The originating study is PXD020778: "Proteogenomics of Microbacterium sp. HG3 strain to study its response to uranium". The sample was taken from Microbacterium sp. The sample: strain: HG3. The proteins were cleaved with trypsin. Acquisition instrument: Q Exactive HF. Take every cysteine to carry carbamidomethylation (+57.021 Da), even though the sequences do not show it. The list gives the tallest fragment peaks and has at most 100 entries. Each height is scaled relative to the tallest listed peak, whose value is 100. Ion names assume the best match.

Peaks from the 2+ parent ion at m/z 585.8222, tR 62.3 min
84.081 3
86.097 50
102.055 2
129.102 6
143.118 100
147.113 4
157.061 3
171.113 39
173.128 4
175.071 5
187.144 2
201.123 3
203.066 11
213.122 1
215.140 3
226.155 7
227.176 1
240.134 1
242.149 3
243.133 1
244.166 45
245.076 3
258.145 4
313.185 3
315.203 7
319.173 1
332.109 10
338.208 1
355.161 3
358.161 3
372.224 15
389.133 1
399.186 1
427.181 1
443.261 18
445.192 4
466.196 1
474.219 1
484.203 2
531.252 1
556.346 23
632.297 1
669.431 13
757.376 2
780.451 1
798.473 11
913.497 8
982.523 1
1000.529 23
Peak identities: y1+ +K at 147.113, y2+ +P at 244.166, y3+ +A at 315.203, y4+ +G at 372.224, y5+ +A at 443.261, y6+ +L at 556.346, y7+ +I at 669.431, y8+ +E at 798.473, y9+ +D at 913.497, y10+ +S at 1000.529, b2+ +GL at 171.113, b3+ +S at 258.145, y1-H2O+ at 129.102, y2-H2O+ at 226.155, y10-H2O+ at 982.523, b3-H2O+ at 240.134, b4-H2O+ at 355.161, b5-H2O+ at 484.203, a2+ at 143.118, LS-CO internal at 173.128, SD-CO internal at 175.071, LS internal at 201.123, SD internal at 203.066, EI-CO internal at 215.140, IL internal at 227.176, LAG internal at 242.149, EI internal at 243.133, DE internal at 245.076, LAGA internal at 313.185, SDE internal at 332.109, DEI internal at 358.161, LSDE internal at 445.192, K-NH3 immonium at 84.081, L/I immonium at 86.097, E immonium at 102.055
Peptide: GLSDEILAGAPK
Est. probability: 99%
Modifications: none
Calculated monoisotopic mass: 1169.6292 Da
Precursor mass error: +0.5 ppm
Bond coverage: 10 of 11
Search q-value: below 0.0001
Precursor neutral mass: 1169.630 Da